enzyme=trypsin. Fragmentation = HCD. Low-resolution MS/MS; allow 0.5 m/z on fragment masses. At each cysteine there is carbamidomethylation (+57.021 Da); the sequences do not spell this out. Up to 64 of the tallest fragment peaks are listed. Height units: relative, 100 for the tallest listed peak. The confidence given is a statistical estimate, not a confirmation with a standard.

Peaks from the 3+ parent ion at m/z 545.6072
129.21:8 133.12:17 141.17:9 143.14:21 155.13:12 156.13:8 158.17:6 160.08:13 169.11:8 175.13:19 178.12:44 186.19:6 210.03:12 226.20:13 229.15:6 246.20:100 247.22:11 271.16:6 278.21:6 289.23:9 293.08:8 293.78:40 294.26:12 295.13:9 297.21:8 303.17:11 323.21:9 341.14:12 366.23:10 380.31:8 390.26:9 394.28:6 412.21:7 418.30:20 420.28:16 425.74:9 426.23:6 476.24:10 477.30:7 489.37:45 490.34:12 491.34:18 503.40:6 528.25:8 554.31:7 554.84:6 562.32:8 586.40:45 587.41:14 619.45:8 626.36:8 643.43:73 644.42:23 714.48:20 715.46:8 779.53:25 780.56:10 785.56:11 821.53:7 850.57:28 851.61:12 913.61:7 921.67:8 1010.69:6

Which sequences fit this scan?
AACKPPPGAAAGPAGDAR [99%]

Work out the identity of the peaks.
143.14 → b2
158.17 → y1-NH3
175.13 → y1
229.15 → y2-NH3
246.20 → y2
293.78 → y6++
303.17 → b3
390.26 → b8++
418.30 → y4
425.74 → b9++
489.37 → y5
490.34 → y5 isotope
528.25 → b5
554.31 → y13++
586.40 → y6
587.41 → y6 isotope
626.36 → y7-NH3
643.43 → y7
644.42 → y7 isotope
714.48 → y8
715.46 → y8 isotope
779.53 → b8
780.56 → b8 isotope
785.56 → y9
850.57 → b9
851.61 → b9 isotope
913.61 → y11
921.67 → b10
1010.69 → y12

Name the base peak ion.
m/z 246.20 is due to y2, that is, the last 2 residues (AR), charge 1+.

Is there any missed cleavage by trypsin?
Count: 0.

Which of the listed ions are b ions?
b2, b3, b5, b8, b9 and b10.

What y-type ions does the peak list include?
y1, y2, y4, y5, y6, y7, y8, y9, y11, y12 and y13.